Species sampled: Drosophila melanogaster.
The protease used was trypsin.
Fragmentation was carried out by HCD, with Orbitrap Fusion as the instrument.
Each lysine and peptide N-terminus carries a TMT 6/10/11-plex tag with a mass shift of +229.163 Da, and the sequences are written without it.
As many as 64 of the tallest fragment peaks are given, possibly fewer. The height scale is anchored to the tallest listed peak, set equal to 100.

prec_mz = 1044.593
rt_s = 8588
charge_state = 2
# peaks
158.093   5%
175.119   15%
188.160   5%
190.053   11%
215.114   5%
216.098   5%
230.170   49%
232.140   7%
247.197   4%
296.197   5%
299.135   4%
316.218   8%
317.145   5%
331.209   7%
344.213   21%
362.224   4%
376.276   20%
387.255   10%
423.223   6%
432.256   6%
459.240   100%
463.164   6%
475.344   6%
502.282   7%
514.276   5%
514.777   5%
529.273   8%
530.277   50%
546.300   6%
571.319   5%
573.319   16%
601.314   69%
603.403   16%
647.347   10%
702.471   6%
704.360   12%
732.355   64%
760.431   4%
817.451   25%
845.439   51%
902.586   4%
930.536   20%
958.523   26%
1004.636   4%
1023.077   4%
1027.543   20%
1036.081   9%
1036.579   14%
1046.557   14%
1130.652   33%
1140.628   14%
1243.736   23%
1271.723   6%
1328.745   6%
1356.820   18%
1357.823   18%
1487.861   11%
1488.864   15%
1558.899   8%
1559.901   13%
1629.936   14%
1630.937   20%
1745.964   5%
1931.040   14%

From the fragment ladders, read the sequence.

The 2+ precursor at m/z 1044.593 corresponds to a neutral mass of 2087.171 Da.

y ladder as read from the C-terminus, with water plus a proton (19.018) as the base:
y1 175.119: +156.101 = R
y2 232.140: +57.021 = G
y3 331.209: +99.069 = V
y4 432.256: +101.047 = T
y5 546.300: +114.044 = N
y6 647.347: +101.047 = T
y7 760.431: +113.084 = L/I
y8 817.451: +57.020 = G
y9 930.536: +113.085 = L/I
y11 1130.652: +200.116 = possibly L/I + S, or T + V (order not shown)
y12 1243.736: +113.084 = L/I
y13 1356.820: +113.084 = L/I
y14 1487.861: +131.041 = M
y15 1558.899: +71.038 = A
y16 1629.936: +71.037 = A
Subtracting the last y ion from MH+: 458.24 = possibly D + N, after taking off the terminal +229.16 (order not shown)

Series: b; read from: N-terminus; start: a proton (1.007):
b1 344.213: +343.206 = N with the terminal +229.16
b2 459.240: +115.027 = D
b3 530.277: +71.037 = A
b4 601.314: +71.037 = A
b5 732.355: +131.041 = M
b6 845.439: +113.084 = L/I
b7 958.523: +113.084 = L/I
b(n) 1271.723: +313.200 = a gap, left open
b(n) 1328.745: +57.022 = G

These singly charged ions give only part of the sequence: NDAAMLL(200.116 Da)LGLTNTVGR. Leu and Ile weigh the same, so both are written L.

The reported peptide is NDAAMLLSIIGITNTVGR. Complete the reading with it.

200.116: SI, 200.116 by calculation
The peptide's calculated mass is 2087.161 Da.

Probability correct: 0.99
Annotated peaks:
| m/z | ion |
|---|---|
| 175.119 | y1 |
| 232.140 | y2 |
| 331.209 | y3 |
| 432.256 | y4 |
| 546.300 | y5 |
| 647.347 | y6 |
| 760.431 | y7 |
| 817.451 | y8 |
| 930.536 | y9 |
| 1130.652 | y11 |
| 1243.736 | y12 |
| 1356.820 | y13 |
| 1487.861 | y14 |
| 1558.899 | y15 |
| 1629.936 | y16 |
| 344.213 | b1 |
| 459.240 | b2 |
| 530.277 | b3 |
| 601.314 | b4 |
| 732.355 | b5 |
| 845.439 | b6 |
| 958.523 | b7 |
| 1271.723 | b10 |
| 1328.745 | b11 |
| 158.093 | y1-NH3 |
| 215.114 | y2-NH3 |
| 529.273 | y5-NH3 |
| 1027.543 | b8-H2O |
| 1140.628 | b9-H2O |
| 316.218 | a1 |
| 502.282 | a3 |
| 573.319 | a4 |
| 704.360 | a5 |
| 1036.081 | parent-NH3++ |
| 216.098 | internal TN |
| 299.135 | internal TNT-H2O |
| 317.145 | internal TNT |
| 230.170 | cleaved tag |
| 1036.579 | parent-NH3++ iso1 |
| 1357.823 | y13 iso1 |
| 1488.864 | y14 iso1 |
| 1559.901 | y15 iso1 |
| 1630.937 | y16 iso1 |